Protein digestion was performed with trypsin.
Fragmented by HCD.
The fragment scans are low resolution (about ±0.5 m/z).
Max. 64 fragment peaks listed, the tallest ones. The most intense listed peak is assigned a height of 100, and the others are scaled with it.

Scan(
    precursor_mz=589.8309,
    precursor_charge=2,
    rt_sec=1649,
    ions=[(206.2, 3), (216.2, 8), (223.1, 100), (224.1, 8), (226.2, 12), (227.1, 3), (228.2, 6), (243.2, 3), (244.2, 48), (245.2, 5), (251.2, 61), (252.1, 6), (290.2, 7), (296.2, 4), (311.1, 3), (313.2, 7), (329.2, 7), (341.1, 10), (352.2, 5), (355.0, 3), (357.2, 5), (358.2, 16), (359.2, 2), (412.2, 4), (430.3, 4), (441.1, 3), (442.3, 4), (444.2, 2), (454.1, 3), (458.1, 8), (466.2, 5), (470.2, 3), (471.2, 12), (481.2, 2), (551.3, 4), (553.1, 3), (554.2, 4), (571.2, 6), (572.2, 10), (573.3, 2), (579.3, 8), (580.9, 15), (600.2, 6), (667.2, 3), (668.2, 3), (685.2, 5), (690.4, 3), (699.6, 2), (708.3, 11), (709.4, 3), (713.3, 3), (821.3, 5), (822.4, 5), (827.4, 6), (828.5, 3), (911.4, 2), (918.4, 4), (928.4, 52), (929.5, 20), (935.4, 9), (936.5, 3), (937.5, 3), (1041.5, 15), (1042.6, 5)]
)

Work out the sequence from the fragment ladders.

Since the precursor at m/z 589.8309 has charge 2+, its neutral mass is 1177.647 Da.

Take water plus a proton (19.018) as the start and read the y series from the C-terminus:
y2 244.2: +225.2 = a gap, perhaps K/Q + P
y3 358.2: +114.0 = N
y4 471.2: +113.0 = L/I
y5 600.2: +129.0 = E
y6 713.3: +113.1 = L/I
y7 827.4: +114.1 = N
y8 928.4: +101.0 = T
y9 1041.5: +113.1 = L/I
MH+ exceeds the last y ion by 137.2, corresponding to H

b fragments, read from the N-terminus, starting with one proton (1.007):
b2 251.2: +250.2 = a gap, perhaps H + L/I, or S + Y
b3 352.2: +101.0 = T
b4 466.2: +114.0 = N
b5 579.3: +113.1 = L/I
b6 708.3: +129.0 = E
b8 935.4: +227.1 = a gap, perhaps A + R, or K/Q + V, or L/I + N
Going from the last b ion to the whole peptide (MH+ minus water): 225.2 = a gap, perhaps K/Q + P

These singly charged ions give only part of the sequence: HLTNLELN(225.2 Da). L stands for leucine or isoleucine, which have the same mass.

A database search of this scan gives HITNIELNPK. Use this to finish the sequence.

- PK: calculated 225.148, observed 225.2
The whole peptide comes to 1177.646 Da, against 1177.647 measured.

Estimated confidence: 99%
Peak assignments:
244.2,y2 +PK
358.2,y3 +N
471.2,y4 +L
600.2,y5 +E
713.3,y6 +I
357.2,y6++
827.4,y7 +N
928.4,y8 +T
1041.5,y9 +I
251.2,b2 +HI
352.2,b3 +T
466.2,b4 +N
579.3,b5 +I
708.3,b6 +E
935.4,b8 +LN
226.2,y2-H2O
341.1,y3-NH3
454.1,y4-NH3
690.4,b6-H2O
918.4,b8-NH3
223.1,a2
551.3,a5
580.9,precursor-H2O++
359.2,y3 M+1
709.4,b6 M+1
828.5,y7 M+1
929.5,y8 M+1
936.5,b8 M+1
1042.6,y9 M+1